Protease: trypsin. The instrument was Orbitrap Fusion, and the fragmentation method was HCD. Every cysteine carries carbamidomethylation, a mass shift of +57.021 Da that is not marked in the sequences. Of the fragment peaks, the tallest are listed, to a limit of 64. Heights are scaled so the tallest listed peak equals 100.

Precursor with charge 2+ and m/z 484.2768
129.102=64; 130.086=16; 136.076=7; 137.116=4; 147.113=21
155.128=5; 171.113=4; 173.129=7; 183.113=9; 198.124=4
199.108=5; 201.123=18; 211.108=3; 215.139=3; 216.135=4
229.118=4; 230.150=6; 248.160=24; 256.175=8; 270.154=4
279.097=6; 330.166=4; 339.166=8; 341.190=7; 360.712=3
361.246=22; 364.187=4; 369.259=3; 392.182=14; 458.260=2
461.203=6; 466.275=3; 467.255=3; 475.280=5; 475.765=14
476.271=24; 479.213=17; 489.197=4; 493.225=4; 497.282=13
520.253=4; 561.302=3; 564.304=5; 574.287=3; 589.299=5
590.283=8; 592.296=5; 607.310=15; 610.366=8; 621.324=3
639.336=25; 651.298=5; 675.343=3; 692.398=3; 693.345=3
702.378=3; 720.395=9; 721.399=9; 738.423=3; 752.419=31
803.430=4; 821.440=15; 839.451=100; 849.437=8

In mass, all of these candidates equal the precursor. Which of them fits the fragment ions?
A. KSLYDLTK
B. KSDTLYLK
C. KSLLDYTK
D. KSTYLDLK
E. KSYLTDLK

Chosen: A (KSLYDLTK). Tally of matched b and y ions: 11 for A, 5 for B, 8 for C, 5 for D and 6 for E.

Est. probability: 99%
Annotated peaks: 147.113 = y1 | 248.160 = y2 | 361.246 = y3 | 476.271 = y4 | 639.336 = y5 | 752.419 = y6 | 839.451 = y7 | 216.135 = b2 | 607.310 = b5 | 720.395 = b6 | 821.440 = b7 | 129.102 = y1-H2O | 130.086 = y1-NH3 | 230.150 = y2-H2O | 458.260 = y4-H2O | 621.324 = y5-H2O | 198.124 = b2-H2O | 199.108 = b2-NH3 | 589.299 = b5-H2O | 590.283 = b5-NH3 | 702.378 = b6-H2O | 803.430 = b7-H2O | 692.398 = a6 | 475.765 = precursor-NH3^2+ | 173.129 = SL-CO internal | 183.113 = SL-H2O internal | 201.123 = SL internal | 215.139 = LT internal | 229.118 = DL internal | 279.097 = YD internal | 330.166 = DLT internal | 364.187 = SLY internal | 392.182 = LYD internal | 479.213 = SLYD internal | 136.076 = Y immonium